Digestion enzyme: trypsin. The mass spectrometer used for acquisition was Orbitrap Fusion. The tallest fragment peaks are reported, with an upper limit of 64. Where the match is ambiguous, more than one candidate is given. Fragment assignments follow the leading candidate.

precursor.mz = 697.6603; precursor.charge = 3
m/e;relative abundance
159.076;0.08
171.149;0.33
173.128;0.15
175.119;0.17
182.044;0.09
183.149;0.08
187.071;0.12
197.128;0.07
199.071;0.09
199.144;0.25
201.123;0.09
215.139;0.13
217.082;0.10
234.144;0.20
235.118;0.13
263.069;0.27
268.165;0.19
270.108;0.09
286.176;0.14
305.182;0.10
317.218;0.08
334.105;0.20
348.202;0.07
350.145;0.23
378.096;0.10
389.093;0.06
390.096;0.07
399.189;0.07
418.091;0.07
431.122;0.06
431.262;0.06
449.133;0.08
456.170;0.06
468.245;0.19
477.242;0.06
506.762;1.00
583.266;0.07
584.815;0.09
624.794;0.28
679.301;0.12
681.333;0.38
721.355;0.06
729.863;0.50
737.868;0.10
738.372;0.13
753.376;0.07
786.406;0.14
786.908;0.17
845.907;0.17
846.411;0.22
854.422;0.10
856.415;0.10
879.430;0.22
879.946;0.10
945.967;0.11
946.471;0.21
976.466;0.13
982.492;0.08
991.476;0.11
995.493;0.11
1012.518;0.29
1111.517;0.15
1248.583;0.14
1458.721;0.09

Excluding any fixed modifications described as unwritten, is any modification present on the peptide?
Yes, specifically oxidation on M3.

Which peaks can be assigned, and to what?
mz,ion
159.076,a2
187.071,b2
234.144,y2
270.108,b3-CH4SO
305.182,y3
334.105,b3
348.202,internal-PIH
378.096,internal-DM[Oxidation]D
431.122,b4-H2O
449.133,b4
456.170,b5-CH4SO
468.245,y4
477.242,internal-PIHE
583.266,y5
624.794,y11++
681.333,y12++
721.355,y13-NH3++
729.863,y13++
753.376,y7
786.406,y14++
786.908,y14++ isotope
854.422,y8
879.430,y16++
982.492,y9
1111.517,y10
1248.583,y11
1458.721,y13

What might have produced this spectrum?
ADM[Oxidation]DALPIHEQTGLDYASK (prob. 99%)

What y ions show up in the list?
y2, y3, y4, y5, y7, y8, y9, y10, y11, y12, y13, y14 and y16.

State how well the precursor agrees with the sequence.
Taking 697.6615 as the calculated m/z, the error equals -1.7 ppm.